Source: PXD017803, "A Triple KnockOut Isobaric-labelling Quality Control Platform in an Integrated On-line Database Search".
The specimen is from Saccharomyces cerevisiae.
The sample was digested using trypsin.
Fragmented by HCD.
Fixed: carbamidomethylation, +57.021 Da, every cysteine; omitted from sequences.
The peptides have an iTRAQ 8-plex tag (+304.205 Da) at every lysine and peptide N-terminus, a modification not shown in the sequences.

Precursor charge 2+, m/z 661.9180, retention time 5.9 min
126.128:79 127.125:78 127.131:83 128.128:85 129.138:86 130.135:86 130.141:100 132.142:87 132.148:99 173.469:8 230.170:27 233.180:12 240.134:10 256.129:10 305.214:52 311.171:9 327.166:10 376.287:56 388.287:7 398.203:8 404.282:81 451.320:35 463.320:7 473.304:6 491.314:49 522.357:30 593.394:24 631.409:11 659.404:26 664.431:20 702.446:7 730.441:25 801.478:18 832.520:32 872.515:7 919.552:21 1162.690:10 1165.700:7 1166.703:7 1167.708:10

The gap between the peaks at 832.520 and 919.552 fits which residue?
The observed gap, 87.032, agrees with the residue mass of serine (S), 87.032.

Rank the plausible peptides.
  VSPAAAAK, probability 99%

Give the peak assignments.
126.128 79 unassigned
127.125 78 unassigned
127.131 83 unassigned
128.128 85 unassigned
129.138 86 unassigned
130.135 86 unassigned
130.141 100 unassigned
132.142 87 unassigned
132.148 99 unassigned
173.469 8 unassigned
230.170 27 unassigned
233.180 12 unassigned
240.134 10 int PAA
256.129 10 int SPA
305.214 52 tag ion
311.171 9 int PAAA
327.166 10 int SPAA
376.287 56 a1
388.287 7 unassigned
398.203 8 unassigned
404.282 81 b1
451.320 35 y1
463.320 7 a2
473.304 6 b2-H2O
491.314 49 b2
522.357 30 y2
593.394 24 y3
631.409 11 a4
659.404 26 b4
664.431 20 y4
702.446 7 a5
730.441 25 b5
801.478 18 b6
832.520 32 y6
872.515 7 b7
919.552 21 y7
1162.690 10 unassigned
1165.700 7 unassigned
1166.703 7 unassigned
1167.708 10 unassigned

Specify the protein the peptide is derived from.
Small ribosomal subunit protein eS26B (RPS26B, P39939), residues 109 to 116.

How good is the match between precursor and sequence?
With a calculated m/z of 661.9162, the error comes to +2.7 ppm.

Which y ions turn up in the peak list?
y1, y2, y3, y4, y6 and y7.

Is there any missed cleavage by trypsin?
Count: 0.